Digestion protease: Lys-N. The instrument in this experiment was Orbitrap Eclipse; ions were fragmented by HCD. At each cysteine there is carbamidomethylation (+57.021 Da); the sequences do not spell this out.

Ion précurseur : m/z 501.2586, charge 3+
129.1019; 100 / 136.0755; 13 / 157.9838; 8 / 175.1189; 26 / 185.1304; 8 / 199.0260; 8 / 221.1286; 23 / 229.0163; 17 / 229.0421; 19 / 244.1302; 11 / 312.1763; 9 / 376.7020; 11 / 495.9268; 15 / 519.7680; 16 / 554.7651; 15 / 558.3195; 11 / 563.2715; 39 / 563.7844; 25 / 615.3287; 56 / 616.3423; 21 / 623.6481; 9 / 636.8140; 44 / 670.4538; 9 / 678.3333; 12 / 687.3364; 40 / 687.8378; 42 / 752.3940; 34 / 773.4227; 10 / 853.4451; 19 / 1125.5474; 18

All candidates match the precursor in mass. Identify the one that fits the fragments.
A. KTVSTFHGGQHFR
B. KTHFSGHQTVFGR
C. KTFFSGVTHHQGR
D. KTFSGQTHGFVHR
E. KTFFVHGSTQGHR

D fits best. Matches (b and y ions) = 3 for A, 3 for B, 5 for C, 12 for D and 6 for E.

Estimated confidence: 99%
Assignments: 615.3287 = y5 | 636.8140 = y11 2+ | 687.8378 = y12 2+ iso1 | 687.3364 = y12 2+ | 563.2715 = y10 2+ | 752.3940 = y6 | 175.1189 = y1 | 853.4451 = y7 | 1125.5474 = y10 | 519.7680 = y9 2+ | 554.7651 = y10-NH3 2+ | 678.3333 = y12-H2O 2+ | 558.3195 = y4 | 376.7020 = y6 2+ | 312.1763 = y2